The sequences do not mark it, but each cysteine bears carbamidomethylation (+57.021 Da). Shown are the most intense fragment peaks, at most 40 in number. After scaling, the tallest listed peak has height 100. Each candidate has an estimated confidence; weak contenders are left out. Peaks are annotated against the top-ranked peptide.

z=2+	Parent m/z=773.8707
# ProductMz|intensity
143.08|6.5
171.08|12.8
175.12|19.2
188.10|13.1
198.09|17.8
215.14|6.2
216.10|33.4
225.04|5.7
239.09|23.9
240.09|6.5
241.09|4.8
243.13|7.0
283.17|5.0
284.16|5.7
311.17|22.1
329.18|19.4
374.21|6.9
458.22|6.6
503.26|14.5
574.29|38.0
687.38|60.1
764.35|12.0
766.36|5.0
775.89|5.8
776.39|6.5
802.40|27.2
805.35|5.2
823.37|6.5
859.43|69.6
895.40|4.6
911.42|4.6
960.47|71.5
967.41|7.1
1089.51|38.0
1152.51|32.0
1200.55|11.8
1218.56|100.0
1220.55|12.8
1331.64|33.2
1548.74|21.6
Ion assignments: 175.12 [y1 +R]; 374.21 [y3 +QA]; 503.26 [y4 +E]; 574.29 [y5 +A]; 687.38 [y6 +L]; 802.40 [y7 +N[Deamidated]]; 859.43 [y8 +G]; 960.47 [y9 +T]; 1089.51 [y10 +E]; 1218.56 [y11 +E]; 1331.64 [y12 +I]; 216.10 [b2 +NT]; 329.18 [b3 +I]; 458.22 [b4 +E]; 1200.55 [y11-H2O]; 198.09 [b2-H2O]; 311.17 [b3-H2O]; 188.10 [a2]; 215.14 [TI internal]; 243.13 [IE internal]
Proposed sequence: NTIEETGN[Deamidated]LAEQAR, probability 0.99
Mass error: -0.2 ppm; Share of listed intensity explained: 76%; Protein: Laminin subunit gamma-1 (LAMC1, P11047); Residues the ladder does not order: N1-T2, Q12-A13

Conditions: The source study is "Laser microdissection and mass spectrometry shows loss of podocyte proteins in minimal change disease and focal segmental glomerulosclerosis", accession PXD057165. The sample comes from Homo sapiens. FFPE kidney sections on PEN slides, deparaffinized; glomeruli laser-microdissected; proteins extracted by heating at 98°C in Tris/zwittergent, reduced with TCEP, alkylated with iodoacetamide, digested with trypsin/LysC; label-free LC-MS/MS on Q Exactive. Conditions of this sample: material: kidney glomeruli (laser-microdissected, FFPE biopsy); clinical group: membranous nephropathy. Protease used: trypsin. Instrument used: Q Exactive.